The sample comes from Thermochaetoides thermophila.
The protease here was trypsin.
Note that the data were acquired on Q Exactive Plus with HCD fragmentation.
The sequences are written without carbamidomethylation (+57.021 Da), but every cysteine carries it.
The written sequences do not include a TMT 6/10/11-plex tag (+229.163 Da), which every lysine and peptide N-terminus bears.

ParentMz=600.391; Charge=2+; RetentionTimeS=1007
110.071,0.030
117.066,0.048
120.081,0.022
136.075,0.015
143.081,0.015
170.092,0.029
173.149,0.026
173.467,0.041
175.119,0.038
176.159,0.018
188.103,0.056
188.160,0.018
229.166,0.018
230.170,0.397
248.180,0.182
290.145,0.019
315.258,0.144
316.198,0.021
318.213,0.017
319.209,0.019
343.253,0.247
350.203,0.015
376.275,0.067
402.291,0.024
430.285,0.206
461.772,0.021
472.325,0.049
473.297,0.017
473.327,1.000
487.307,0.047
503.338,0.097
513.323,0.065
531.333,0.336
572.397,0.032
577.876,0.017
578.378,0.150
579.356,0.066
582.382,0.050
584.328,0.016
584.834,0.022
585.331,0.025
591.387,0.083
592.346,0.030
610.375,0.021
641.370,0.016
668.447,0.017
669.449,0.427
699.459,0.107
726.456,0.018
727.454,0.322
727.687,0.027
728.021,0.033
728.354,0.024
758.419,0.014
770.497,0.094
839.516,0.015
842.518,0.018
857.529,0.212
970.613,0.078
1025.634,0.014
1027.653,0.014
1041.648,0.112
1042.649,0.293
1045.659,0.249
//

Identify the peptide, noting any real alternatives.
LSTPVPK (prob. 0.99)

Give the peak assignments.
230.170 whole tag | 315.258 a1 | 343.253 b1 | 376.275 y1 | 402.291 a2 | 430.285 b2 | 473.327 y2 | 503.338 a3 | 513.323 b3-H2O | 531.333 b3 | 572.397 y3 | 591.387 precursor-H2O²⁺ | 610.375 b4-H2O | 669.449 y4 | 699.459 a5 | 727.454 b5 | 770.497 y5 | 839.516 y6-H2O | 857.529 y6

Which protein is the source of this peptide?
LsmAD domain-containing protein (CTHT_0015730, G0S224, Chaetomium thermophilum), residues 538 to 544.

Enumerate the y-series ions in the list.
y1, y2, y3, y4, y5 and y6.